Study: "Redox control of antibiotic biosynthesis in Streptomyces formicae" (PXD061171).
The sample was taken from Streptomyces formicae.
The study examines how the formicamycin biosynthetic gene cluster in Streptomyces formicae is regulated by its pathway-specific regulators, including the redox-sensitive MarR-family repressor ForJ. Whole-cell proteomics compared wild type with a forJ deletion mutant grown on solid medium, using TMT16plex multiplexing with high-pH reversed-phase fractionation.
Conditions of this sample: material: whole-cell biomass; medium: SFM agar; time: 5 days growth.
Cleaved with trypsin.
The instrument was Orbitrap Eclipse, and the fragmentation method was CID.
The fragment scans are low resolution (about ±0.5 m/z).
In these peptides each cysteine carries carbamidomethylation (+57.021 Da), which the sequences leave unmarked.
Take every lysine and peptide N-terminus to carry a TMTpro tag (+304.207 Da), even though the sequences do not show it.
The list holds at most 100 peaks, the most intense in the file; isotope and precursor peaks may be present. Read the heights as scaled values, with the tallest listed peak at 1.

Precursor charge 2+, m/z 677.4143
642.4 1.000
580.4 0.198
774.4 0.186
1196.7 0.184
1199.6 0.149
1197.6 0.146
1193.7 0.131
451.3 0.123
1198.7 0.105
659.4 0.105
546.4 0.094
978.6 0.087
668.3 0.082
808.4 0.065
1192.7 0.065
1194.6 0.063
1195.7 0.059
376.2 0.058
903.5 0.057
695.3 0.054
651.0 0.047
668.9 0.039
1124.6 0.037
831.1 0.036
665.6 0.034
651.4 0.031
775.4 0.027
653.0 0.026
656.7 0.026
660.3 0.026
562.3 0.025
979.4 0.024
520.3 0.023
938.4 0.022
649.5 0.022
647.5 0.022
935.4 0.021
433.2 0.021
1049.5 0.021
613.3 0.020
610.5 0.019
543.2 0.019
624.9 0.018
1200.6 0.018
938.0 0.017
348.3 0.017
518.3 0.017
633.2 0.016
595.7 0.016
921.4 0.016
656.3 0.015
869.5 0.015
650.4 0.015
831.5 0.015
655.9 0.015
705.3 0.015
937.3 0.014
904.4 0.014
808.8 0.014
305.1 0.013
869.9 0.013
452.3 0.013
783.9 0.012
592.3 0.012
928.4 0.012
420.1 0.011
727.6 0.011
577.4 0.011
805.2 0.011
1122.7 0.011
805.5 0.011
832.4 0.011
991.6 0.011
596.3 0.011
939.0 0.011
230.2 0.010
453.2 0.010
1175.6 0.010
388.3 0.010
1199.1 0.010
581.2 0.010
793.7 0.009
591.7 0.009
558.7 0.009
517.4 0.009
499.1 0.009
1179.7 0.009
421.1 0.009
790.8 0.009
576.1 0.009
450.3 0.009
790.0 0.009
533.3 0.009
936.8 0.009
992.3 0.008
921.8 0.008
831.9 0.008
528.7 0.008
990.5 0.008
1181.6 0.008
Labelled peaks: 451.3 y1 +K, 580.4 y2 +E, 695.3 y3 +D, 808.4 y4 +L, 978.6 y6 +GI, 376.2 b1 +A, 433.2 b2 +G, 546.4 b3 +I, 659.4 b4 +L, 774.4 b5 +D, 562.3 y2-H2O, 642.4 b4-NH3, 668.3 prec-H2O++, 452.3 y1 isotope, 660.3 b4 isotope, 775.4 b5 isotope, 979.4 y6 isotope
Proposed sequence: AGILDEK (strong, 95%)
Chemical formula: C48[13C]14H106N10[15N]4O18; Mass error: -1.5 ppm; Measured neutral mass: 1352.814 Da